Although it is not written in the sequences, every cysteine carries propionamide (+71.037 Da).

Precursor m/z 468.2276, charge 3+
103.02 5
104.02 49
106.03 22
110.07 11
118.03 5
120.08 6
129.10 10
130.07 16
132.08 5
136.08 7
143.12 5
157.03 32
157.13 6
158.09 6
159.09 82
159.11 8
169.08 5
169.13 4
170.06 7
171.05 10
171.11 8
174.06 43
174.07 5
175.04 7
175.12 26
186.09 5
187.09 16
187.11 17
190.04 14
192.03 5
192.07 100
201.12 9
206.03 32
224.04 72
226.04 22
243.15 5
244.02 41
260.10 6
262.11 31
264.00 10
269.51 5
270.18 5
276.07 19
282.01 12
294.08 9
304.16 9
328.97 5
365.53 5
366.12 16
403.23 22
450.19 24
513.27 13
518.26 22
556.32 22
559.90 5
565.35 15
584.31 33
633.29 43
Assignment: IRDQAWDDVER (99%)
Modified residues: none; Monoisotopic mass: 1401.6637 Da; Intensity explained: 26%; Source protein: U3 small nucleolar ribonucleoprotein protein MPP10 (Mphosph10, Q810V0); Location: 434-444; Observed mass: 1401.661 Da; Stretches of unproven order: I1-Q4
Ions assigned: y1-NH3+ = 158.09, immonium W = 159.09, y1+ = 175.12, y2+ = 304.16, y3+ = 403.23, b4+ = 513.27, y4+ = 518.26, a5+ = 556.32, b5+ = 584.31, y5+ = 633.29

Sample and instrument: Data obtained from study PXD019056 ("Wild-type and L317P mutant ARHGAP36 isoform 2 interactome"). The sample originates from Mus musculus. Conditions of this sample: strain: NIH-3T3; material: fibroblast cells; treatment: retroviral transduction of ARHGAP36-LAP; time: 24 hours after transduction; medium: DMEM with 10% calf serum; extract: LAP tandem affinity purification (anti-GFP and S-protein beads), on-bead digest. Proteolysis: trypsin.